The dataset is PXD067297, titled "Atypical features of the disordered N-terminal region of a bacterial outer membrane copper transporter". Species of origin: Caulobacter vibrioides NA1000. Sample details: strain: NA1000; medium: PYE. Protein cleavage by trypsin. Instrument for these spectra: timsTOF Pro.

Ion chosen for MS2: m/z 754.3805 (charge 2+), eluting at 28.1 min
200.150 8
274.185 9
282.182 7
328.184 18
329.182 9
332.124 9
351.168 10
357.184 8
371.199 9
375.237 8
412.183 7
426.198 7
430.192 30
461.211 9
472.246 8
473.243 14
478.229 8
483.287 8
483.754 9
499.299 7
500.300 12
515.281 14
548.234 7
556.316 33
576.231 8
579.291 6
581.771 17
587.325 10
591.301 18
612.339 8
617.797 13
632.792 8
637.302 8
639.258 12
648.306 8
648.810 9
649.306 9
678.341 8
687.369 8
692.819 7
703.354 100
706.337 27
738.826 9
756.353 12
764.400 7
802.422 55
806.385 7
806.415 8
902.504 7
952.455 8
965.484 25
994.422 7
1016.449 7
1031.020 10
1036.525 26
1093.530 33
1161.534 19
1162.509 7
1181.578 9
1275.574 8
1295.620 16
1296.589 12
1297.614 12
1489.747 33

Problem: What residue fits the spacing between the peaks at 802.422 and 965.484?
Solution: The gap amounts to 163.062; the matching residue is tyrosine (Y) at residue mass 163.063.

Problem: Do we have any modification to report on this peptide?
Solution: Yes (oxidation on M9).

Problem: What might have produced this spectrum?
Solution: VLDSGAYVM[Oxidation]GPQVR
Confidence in the match: 0.99

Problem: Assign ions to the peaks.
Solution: y2 (274.19), y4 (499.30), y5 (556.32), y6 (703.35), y7 (802.42), y8 (965.48), y9 (1036.53), y10 (1093.53), y12 (1295.62), y12²⁺ (648.31), b3 (328.18), b5 (472.25), b7 (706.34), b9 (952.46), a7 (678.34), y12²⁺+i (648.81), y12²⁺+2i (649.31)

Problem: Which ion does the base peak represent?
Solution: The peak at m/z 703.354 is y6: the last 6 residues (MGPQVR), charge 1+.

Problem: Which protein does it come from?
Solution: 3-amino-5-hydroxybenzoic acid synthase family (CCNA_03726, A0A0H3CCY7), residues 26 to 39.

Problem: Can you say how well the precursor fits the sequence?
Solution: Theoretical m/z = 754.3823, thus error = -2.4 ppm.

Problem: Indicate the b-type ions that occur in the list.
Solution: b3, b5, b7 and b9.